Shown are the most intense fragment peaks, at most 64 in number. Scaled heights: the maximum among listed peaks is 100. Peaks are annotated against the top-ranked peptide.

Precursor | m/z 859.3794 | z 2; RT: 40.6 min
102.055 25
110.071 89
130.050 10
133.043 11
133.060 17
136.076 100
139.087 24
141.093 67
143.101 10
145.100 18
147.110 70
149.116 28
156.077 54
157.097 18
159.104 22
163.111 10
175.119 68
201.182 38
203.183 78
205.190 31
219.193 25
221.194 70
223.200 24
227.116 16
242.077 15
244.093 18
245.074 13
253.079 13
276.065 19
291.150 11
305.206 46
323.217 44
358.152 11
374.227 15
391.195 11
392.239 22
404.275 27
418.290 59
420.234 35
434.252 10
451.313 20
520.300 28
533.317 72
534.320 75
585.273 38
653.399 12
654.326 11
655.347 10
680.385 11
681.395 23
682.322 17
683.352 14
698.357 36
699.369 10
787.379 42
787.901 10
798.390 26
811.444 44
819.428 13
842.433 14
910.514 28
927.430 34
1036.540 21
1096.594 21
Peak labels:
102.06,imm. E
110.07,imm. H
133.04,imm. C(cam)
175.12,y1
276.07,b2
391.20,y3
585.27,y5
698.36,y6
811.44,y7
910.51,y8
1096.59,y9
Proposed peptides: {"DC(+57.02)GC(+57.02)EWVILGHSER": "99%"}
Elemental formula: C71H108N22O24S2
Calculated mass: 1716.7348 Da
Precursor mass error: +5.5 ppm
Share of listed intensity explained: 20%
Bonds covered: 8 of 13
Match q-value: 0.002
From protein: Triosephosphate isomerase (TIM, K0E682)
Location: 86-99
Protein's organism: Penaeus vannamei
Order not fixed by the main ion series: D1-C2, G3-E5, G10-H11, S12-E13

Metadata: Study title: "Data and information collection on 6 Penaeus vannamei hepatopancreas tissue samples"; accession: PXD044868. The biological material was derived from Penaeus vannamei. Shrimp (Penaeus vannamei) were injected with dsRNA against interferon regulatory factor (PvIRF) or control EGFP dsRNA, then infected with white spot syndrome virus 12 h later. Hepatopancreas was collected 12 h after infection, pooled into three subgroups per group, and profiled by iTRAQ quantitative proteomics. Sample details: material: hepatopancreas; treatment: white spot syndrome virus infection; time: 12 h post infection. Cleaved with trypsin. Instrument for these spectra: Q Exactive HF.